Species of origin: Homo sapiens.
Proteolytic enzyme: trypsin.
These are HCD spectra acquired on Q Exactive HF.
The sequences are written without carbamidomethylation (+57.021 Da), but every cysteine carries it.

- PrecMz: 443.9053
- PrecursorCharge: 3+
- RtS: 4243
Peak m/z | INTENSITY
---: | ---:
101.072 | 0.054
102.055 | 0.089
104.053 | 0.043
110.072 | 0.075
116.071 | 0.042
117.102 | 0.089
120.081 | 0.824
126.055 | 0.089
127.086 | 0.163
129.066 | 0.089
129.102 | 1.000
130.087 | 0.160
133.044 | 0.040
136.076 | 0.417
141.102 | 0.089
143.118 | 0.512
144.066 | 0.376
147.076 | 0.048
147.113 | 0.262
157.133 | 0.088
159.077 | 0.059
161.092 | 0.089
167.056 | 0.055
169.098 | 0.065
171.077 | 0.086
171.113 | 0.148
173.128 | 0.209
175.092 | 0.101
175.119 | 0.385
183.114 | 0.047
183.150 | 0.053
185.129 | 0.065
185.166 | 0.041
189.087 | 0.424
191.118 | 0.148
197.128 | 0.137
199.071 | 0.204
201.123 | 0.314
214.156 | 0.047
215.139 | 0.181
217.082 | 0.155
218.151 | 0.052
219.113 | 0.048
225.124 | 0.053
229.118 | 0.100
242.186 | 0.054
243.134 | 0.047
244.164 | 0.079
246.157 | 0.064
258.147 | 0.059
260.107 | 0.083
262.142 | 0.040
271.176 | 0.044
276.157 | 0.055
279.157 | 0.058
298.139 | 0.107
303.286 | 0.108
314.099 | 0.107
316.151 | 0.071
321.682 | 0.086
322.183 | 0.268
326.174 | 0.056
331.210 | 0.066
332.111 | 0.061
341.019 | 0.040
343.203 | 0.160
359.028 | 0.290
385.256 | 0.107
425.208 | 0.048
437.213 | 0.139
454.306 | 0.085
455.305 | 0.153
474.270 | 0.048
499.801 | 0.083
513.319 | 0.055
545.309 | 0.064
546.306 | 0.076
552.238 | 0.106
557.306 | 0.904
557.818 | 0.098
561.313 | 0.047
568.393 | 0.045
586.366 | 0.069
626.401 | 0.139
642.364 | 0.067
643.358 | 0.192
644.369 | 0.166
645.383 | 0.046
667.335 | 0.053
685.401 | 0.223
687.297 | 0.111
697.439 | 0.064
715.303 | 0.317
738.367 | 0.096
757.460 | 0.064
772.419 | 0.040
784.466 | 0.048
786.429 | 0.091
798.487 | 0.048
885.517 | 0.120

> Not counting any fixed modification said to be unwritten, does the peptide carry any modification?
No, there is none to report.

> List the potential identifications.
{"DTDISIKPEGVR": "secure"}

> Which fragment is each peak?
{"y1": 175.12, "y3": 331.21, "y5": 557.31, "y5²⁺": 279.16, "y6": 685.40, "y6²⁺": 343.20, "y7": 798.49, "y8": 885.52, "y9²⁺": 499.80, "b2": 217.08, "b3": 332.11, "b2-H2O": 199.07, "b3-H2O": 314.10, "a2": 189.09, "internal DIS-H2O": 298.14, "internal DIS": 316.15, "E immonium": 102.06}